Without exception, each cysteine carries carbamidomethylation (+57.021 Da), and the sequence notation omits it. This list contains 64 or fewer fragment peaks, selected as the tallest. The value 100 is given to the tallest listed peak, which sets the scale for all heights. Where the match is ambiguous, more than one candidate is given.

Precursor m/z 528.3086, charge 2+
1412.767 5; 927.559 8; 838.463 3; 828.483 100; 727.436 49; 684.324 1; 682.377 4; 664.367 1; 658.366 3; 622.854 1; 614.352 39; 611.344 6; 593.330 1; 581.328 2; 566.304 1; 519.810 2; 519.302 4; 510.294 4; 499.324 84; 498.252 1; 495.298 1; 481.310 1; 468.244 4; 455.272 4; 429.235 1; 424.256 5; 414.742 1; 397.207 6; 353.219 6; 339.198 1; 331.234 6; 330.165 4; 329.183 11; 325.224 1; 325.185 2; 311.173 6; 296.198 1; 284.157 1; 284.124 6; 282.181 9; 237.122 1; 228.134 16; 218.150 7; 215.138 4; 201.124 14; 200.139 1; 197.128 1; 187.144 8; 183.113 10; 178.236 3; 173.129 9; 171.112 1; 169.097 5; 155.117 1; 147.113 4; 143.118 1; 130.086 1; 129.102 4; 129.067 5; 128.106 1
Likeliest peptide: GAVTLDPALAK, very strong
Modified residues: none | Elemental formula: C47H82N12O15 | Theoretical neutral mass: 1054.6023 Da | Mass error: +0.4 ppm | Matched intensity: 86% | Backbone bonds with an ion: 8 of 10 | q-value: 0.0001 | Protein: Eukaryotic translation initiation factor 2D (LOC113502877, A0A7E5WI95) | Location: 453-463 | Species: Trichoplusia ni
What each peak is:
  129.067 b2
  129.102 y1-H2O
  130.086 y1-NH3
  143.118 internal AV-CO
  147.113 y1
  169.097 internal PA
  171.112 internal AV
  187.144 internal TL-CO
  197.128 internal TL-H2O
  200.139 a3
  201.124 y2-NH3
  215.138 internal TL
  218.150 y2
  228.134 b3
  282.181 internal PAL
  284.124 internal DPA
  311.173 b4-H2O
  329.183 b4
  330.165 internal TLD
  331.234 y3
  353.219 internal PALA
  397.207 internal LDPA
  414.742 y8^2
  424.256 b5-H2O
  429.235 internal VTLD
  455.272 y9-H2O^2
  499.324 y5
  519.302 p-H2O^2
  614.352 y6
  727.436 y7
  828.483 y8
  838.463 b9
  927.559 y9

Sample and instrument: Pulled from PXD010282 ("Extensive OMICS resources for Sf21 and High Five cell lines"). Organisms in this study: Spodoptera frugiperda and Trichoplusia ni. Conditions of this sample: strain: High Five; material: cells; extract: tryptic peptides, high pH reversed-phase prefractionated; method: MaxQuant Andromeda peak list, HCD FTMS. Cleaved with trypsin. Where isotope peaks gave a fragment's charge, it was converted to its singly charged m/z.